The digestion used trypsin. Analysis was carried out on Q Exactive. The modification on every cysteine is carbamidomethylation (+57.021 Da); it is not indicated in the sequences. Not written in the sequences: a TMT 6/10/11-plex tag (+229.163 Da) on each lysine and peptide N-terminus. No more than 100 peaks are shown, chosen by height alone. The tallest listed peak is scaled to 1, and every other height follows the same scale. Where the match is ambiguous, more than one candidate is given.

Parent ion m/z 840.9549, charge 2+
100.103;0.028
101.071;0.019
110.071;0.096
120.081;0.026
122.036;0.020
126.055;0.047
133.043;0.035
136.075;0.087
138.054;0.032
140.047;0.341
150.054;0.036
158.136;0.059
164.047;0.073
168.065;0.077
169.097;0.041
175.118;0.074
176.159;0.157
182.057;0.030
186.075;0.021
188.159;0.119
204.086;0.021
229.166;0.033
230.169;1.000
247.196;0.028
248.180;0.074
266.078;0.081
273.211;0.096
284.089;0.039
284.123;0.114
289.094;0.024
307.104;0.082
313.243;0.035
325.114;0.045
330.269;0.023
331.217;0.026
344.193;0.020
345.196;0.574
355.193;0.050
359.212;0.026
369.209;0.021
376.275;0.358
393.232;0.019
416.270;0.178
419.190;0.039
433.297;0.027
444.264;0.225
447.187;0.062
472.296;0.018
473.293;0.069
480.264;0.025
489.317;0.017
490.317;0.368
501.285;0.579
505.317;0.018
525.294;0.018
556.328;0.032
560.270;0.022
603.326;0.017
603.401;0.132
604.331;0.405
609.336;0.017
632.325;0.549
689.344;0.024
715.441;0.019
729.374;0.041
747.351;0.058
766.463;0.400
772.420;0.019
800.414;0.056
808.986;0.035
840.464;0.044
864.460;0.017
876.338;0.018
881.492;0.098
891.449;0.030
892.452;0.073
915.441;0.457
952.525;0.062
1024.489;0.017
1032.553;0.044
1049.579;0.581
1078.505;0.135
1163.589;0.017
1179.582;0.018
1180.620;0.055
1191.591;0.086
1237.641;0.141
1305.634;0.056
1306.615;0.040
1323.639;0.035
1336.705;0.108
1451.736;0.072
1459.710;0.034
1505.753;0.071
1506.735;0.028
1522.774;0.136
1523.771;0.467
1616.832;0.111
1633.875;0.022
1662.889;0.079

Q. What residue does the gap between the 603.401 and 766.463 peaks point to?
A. The match is tyrosine (Y): gap 163.062, residue mass 163.063.

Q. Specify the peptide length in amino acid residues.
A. 11 residues.

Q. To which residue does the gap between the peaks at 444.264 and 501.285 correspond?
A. Measured gap 57.021 versus residue mass 57.021: a match to glycine (G).

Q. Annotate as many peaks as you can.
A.
136.075: Imm-Y
169.097: int. PA
230.169: intact tag
284.123: int. PAD
345.196: b1
376.275: y1
416.270: a2
444.264: b2
447.187: int. PADY
473.293: a3
490.317: y2
501.285: b3
525.294: y7++
560.270: int. PADYI
603.401: y3
604.331: a4
632.325: b4
729.374: b5
766.463: y4
772.420: a6
800.414: b6
864.460: y5-NH3
881.492: y5
915.441: b7
952.525: y6
1032.553: y7-NH3
1049.579: y7
1078.505: b8
1163.589: y8-NH3
1180.620: y8
1191.591: b9
1237.641: y9
1305.634: b10
1336.705: y10

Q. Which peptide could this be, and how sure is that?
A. DVGMPADYINK - almost certain, 99%

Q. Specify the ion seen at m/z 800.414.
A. That peak, m/z 800.414, is b6: the first 6 residues (DVGMPA), charge 1+.

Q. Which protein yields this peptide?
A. Cullin-5 (NEMVEDRAFT_v1g244232, A7SC24), residues 489 to 499.